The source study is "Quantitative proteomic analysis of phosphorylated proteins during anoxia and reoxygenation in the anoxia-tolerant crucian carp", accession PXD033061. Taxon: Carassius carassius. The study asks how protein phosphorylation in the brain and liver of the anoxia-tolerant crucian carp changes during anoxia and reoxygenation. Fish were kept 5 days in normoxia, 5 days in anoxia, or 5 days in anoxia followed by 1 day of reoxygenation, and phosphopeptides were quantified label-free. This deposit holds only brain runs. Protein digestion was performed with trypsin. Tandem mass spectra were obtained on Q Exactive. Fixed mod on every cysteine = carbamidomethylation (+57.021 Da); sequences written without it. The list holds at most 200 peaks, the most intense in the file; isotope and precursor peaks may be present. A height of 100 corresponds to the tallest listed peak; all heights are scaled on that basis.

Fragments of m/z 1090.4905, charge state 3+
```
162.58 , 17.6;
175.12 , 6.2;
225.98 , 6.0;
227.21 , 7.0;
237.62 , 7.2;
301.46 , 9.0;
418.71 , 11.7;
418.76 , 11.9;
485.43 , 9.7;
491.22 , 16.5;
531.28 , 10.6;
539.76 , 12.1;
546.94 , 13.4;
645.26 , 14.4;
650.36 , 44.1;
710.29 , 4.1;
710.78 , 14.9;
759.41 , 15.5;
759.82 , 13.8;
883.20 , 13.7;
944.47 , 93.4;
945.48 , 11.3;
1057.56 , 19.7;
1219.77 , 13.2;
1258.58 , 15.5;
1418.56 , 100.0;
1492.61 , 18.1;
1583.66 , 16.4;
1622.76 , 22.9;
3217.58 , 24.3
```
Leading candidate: (-17.03)-QIHEMEDTHNAEVMGYQDTIGQLDNELR
Assignment confidence: 0.90
PTMs: cyclisation to pyroglutamate on the N-terminus
Monoisotopic mass: 3268.4401 Da
Bonds covered: 8 of 27
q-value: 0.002
Fragment annotation:
175.12: y1
491.22: b4
531.28: y4
645.26: b11^2
759.41: y6
944.47: y8
945.48: y8 M+1
1057.56: y9
1418.56: b12